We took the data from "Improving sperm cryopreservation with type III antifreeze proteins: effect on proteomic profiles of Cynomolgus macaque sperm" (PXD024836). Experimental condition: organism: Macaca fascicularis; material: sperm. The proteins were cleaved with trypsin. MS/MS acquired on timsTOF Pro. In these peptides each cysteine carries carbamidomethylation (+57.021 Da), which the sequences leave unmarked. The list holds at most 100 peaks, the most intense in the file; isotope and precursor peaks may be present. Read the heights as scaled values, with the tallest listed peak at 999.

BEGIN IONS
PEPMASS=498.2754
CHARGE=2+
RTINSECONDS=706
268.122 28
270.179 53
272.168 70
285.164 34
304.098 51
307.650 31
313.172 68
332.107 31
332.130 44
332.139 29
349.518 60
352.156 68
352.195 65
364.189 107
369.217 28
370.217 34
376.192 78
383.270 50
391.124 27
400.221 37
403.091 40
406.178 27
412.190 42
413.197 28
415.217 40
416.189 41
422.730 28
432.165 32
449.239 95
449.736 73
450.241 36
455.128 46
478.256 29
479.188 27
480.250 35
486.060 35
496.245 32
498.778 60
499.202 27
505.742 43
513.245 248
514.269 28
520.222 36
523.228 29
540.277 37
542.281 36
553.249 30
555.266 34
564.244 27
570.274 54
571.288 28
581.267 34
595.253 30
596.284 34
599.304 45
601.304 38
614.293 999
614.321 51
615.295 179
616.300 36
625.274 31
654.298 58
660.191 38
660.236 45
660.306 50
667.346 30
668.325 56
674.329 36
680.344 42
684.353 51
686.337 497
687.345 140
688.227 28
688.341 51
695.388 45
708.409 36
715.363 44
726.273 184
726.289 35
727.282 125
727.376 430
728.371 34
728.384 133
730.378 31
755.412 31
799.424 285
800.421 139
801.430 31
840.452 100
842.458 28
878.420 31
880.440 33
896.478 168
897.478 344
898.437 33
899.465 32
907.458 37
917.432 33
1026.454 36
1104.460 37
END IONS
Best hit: VPLSTEPPR
Conf.: high, 99%
Calculated monoisotopic mass: 994.5447 Da
Matched intensity: 21%
Measured neutral mass: 994.536 Da
Explained peaks: y_6 686.34, y_7 799.42, y_8 896.48, y_6 isotope 687.35, y_7 isotope 800.42, y_2 272.17, y_3-NH3 352.20, y_6-H2O 668.33, y_5 599.30, y_7²⁺ 400.22, y_4-H2O 480.25, y_7 2nd isotope 801.43, y_3 369.22